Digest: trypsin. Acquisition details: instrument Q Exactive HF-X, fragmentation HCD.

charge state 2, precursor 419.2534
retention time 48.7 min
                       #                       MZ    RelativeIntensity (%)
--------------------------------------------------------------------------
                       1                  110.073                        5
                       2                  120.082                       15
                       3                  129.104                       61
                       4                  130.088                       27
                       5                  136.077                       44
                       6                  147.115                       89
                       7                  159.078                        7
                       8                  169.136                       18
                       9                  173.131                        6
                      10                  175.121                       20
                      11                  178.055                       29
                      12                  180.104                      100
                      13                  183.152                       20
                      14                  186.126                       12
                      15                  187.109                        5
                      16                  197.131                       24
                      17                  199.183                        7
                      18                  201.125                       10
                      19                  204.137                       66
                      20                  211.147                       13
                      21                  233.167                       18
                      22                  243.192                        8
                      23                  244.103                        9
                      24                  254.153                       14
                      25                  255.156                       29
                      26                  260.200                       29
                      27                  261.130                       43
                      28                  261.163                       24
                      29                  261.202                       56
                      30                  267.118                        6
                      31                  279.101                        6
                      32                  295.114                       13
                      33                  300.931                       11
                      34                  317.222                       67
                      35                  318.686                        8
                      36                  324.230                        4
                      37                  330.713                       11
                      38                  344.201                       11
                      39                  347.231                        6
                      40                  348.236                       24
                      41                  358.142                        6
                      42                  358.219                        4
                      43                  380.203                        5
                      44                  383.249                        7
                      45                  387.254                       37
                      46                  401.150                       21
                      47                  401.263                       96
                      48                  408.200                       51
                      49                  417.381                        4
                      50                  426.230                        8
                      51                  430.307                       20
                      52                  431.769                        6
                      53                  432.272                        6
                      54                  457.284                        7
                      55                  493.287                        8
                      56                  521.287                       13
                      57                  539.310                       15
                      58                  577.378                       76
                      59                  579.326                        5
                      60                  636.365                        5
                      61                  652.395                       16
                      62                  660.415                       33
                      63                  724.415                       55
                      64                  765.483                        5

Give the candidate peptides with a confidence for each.
1. IM[+15.9949]FIIGK [confident, 99%]

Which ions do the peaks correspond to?
120.082 -> imm(F); 129.104 -> y1-H2O; 130.088 -> y1-NH3; 147.115 -> y1; 186.126 -> y2-H2O; 187.109 -> y2-NH3; 197.131 -> b2-CH4SO; 204.137 -> y2; 261.130 -> b2; 317.222 -> y3; 344.201 -> b3-CH4SO; 380.203 -> a3; 387.254 -> parent-CH4SO(2+); 408.200 -> b3; 430.307 -> y4; 457.284 -> b4-CH4SO; 493.287 -> a4; 521.287 -> b4; 577.378 -> y5; 660.415 -> y6-CH4SO; 724.415 -> y6